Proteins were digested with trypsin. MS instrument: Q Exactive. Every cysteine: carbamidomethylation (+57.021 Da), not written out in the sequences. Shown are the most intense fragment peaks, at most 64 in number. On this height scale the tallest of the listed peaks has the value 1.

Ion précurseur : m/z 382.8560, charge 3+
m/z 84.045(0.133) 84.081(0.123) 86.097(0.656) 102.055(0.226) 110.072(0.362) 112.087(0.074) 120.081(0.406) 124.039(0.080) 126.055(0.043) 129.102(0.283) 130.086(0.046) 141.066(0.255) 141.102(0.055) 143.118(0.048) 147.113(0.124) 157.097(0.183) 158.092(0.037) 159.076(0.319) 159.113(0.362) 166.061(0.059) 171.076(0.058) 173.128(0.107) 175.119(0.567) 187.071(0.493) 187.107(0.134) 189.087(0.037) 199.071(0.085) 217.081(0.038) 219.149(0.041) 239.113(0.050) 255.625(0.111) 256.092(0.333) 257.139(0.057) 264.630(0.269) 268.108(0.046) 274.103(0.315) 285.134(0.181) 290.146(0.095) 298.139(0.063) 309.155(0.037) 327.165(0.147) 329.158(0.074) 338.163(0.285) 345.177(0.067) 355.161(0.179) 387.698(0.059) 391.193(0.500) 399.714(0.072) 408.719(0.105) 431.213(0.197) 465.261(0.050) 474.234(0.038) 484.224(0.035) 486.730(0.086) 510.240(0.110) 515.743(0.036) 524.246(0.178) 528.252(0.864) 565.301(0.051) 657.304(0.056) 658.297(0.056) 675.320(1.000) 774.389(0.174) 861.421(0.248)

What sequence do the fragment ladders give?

From precursor m/z 382.8560 and charge 3+, the neutral mass comes to 1145.546 Da.

Starting from water plus a proton (19.018), the y series reads from the C-terminus:
y1 175.119: +156.101 = R
y2 290.146: +115.027 = D
y3 391.193: +101.047 = T
y4 528.252: +137.059 = H
y5 675.320: +147.068 = F
y6 774.389: +99.069 = V
y7 861.421: +87.032 = S
Going from the last y ion to the whole peptide (MH+): 285.13 = possibly E + R, or V + W

Putting the steps together: <gap 285.13>SVFHTDR. This is not a full sequence.

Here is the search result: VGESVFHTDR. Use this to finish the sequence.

285.13 = VGE (calculated 285.132)
The peptide's calculated mass is 1145.547 Da.

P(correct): 0.99
Fragment ions:
m/z 84.045: immonium E-H2O
m/z 102.055: immonium E
m/z 110.072: immonium H
m/z 112.087: immonium R-NH3
m/z 120.081: immonium F
m/z 129.102: a2
m/z 157.097: b2
m/z 158.092: y1-NH3
m/z 159.076: internal GE-CO
m/z 159.113: internal SV-CO
m/z 175.119: y1
m/z 187.071: internal GE
m/z 187.107: internal SV
m/z 189.087: internal ES-CO
m/z 199.071: internal ES-H2O
m/z 217.081: internal ES
m/z 239.113: internal HT
m/z 255.625: y4-H2O^2
m/z 256.092: internal GES-H2O
m/z 257.139: internal FH-CO
m/z 264.630: y4^2
m/z 274.103: internal GES
m/z 285.134: internal FH
m/z 290.146: y2
m/z 329.158: y5-H2O^2
m/z 338.163: y5^2
m/z 355.161: b4-H2O
m/z 387.698: y6^2
m/z 391.193: y3
m/z 431.213: y7^2
m/z 510.240: y4-H2O
m/z 524.246: y9^2
m/z 528.252: y4
m/z 657.304: y5-H2O
m/z 658.297: y5-NH3
m/z 675.320: y5
m/z 774.389: y6
m/z 861.421: y7